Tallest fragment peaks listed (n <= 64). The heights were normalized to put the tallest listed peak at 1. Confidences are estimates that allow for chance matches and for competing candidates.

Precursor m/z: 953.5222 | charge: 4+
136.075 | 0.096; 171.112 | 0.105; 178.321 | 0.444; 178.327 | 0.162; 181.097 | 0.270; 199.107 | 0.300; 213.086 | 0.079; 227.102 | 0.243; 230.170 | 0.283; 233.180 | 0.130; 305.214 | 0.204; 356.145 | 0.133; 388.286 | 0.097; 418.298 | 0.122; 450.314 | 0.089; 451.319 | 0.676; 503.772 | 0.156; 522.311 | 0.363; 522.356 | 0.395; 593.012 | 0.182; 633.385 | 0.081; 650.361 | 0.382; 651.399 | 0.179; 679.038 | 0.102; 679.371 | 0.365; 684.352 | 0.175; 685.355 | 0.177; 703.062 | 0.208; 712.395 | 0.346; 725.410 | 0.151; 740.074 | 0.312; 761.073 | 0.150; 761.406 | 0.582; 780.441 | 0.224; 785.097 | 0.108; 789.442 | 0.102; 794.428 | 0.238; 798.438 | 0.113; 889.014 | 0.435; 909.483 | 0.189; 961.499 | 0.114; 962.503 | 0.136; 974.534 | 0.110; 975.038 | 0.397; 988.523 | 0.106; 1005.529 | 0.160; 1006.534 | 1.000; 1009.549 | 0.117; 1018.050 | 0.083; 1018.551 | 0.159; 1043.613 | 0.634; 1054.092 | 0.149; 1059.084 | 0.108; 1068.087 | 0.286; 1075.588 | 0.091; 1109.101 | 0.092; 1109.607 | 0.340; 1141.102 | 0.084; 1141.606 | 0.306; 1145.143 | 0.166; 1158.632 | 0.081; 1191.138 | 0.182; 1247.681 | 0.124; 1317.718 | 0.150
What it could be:
  [TMTpro]-RVATPVDWK[TMTpro]DGDSVM[Oxidation]VLPTIPEEEAK[TMTpro] (very strong, 99%)
Precursor error: -2.6 ppm | Share of listed intensity explained: 67% | Observed mass: 3810.060 Da | Order not shown by the fragments: R1-D7, W8-D10, G11-D12, P18-I20
Assignments: 171.112: internal VA, 181.097: internal TP-H2O, 199.107: internal TP, 227.102: internal PE, 305.214: tag ion, 356.145: internal PEE, 451.319: y1, 503.772: y6 2+, 522.311: b7 2+, 522.356: y2, 593.012: b10 3+, 633.385: y3-H2O, 650.361: b12 3+, 651.399: y3, 679.371: b13 3+, 712.395: b14 3+, 761.406: b15 3+, 780.441: y4, 794.428: b16 3+, 889.014: b10 2+, 909.483: y5, 975.038: b12 2+, 988.523: y6-H2O, 1006.534: y6, 1009.549: b13-H2O 2+, 1018.551: b13 2+, 1043.613: b7, 1059.084: b14-H2O 2+, 1068.087: b14 2+, 1141.606: b15 2+, 1191.138: b16 2+, 1247.681: b17 2+, 1317.718: y9

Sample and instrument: Sample origin: Homo sapiens. Experimental condition: strain: SK-N-BE(2)C; material: cells; medium: DMEM with 10% fetal bovine serum; mixed conditions: Regorafenib vs DMSO vehicle, DHODH shRNA knockdown vs LacZ control; fraction: fraction 7. Proteins were subjected to digestion with trypsin. Spectra were recorded on Orbitrap Fusion Lumos using HCD fragmentation.